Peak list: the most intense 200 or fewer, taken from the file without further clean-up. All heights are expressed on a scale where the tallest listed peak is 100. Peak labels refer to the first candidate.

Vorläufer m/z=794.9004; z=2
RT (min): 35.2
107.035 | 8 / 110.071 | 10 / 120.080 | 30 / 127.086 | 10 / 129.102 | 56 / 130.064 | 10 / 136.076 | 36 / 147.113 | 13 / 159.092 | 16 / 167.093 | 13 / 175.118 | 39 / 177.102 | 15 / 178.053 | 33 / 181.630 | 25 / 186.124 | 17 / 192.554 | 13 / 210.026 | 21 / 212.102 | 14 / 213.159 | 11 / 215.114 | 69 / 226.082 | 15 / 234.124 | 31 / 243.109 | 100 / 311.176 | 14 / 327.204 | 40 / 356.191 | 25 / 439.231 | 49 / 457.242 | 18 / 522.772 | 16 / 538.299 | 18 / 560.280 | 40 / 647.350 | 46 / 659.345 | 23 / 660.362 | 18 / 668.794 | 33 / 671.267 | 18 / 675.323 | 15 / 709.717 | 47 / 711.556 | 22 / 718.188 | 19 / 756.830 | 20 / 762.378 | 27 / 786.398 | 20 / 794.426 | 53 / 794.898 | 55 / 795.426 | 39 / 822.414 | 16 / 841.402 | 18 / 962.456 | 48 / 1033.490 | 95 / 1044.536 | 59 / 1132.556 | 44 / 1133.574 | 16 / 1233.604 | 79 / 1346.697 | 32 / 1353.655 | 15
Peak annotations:
y1: 175.118
a2: 215.114
b2-NH3: 226.082
b2: 243.109
b3: 356.191
b4-H2O: 439.231
b4: 457.242
b5-H2O: 538.299
y6: 647.350
y7: 762.378
precursor-NH3(2+): 786.398
precursor(2+): 794.898
y9: 962.456
y10: 1033.490
y11: 1132.556
y12: 1233.604
y13: 1346.697
Top hit: [+57.0215]-NALTVAAEDSGVQTR (0.70)
Neutral mass: 1587.786 Da

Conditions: Source organism: Mus musculus. The sample: material: keratinocytes; genotype: Cre-inducible TurboID-MAP3K1 transgenic. Proteins were proteolysed with trypsin. Acquisition details: instrument Orbitrap Eclipse, fragmentation HCD.